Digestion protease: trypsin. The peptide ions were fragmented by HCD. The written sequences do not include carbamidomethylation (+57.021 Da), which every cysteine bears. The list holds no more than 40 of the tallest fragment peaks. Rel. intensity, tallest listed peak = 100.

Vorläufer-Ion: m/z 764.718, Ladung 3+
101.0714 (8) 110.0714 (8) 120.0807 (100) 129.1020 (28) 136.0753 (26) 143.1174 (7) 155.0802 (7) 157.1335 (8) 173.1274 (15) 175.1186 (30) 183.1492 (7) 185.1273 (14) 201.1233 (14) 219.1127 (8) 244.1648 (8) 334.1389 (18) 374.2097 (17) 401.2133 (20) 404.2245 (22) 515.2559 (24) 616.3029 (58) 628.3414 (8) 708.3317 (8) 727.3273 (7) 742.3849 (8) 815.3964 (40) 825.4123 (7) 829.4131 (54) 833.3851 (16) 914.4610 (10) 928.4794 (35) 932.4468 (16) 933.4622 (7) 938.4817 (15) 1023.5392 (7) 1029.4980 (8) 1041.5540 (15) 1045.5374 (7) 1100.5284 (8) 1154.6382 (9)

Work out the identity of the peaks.
101.0714 immonium Q; 120.0807 immonium F; 157.1335 internal IA-CO; 175.1186 y1; 185.1273 internal IA; 219.1127 internal FA; 334.1389 internal FAD; 404.2245 y3; 515.2559 y9(2+); 616.3029 y5; 727.3273 y6-NH3; 815.3964 y7; 833.3851 b7; 914.4610 y8; 932.4468 b8; 1029.4980 y9; 1045.5374 b9; 1100.5284 y10

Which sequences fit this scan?
1. (+43.01)-MLIAM(+15.99)VDVIFADVAQPDQTR [0.95]

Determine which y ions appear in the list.
y1, y3, y5, y7, y8, y9 and y10.

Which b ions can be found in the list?
b7, b8 and b9.

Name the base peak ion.
m/z: 120.0807 | Ion: immonium F | Description: the immonium ion of phenylalanine

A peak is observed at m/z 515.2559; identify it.
For m/z 515.2559, the assignment is y9(2+): the last 9 residues (DVAQPDQTR), charge 2+.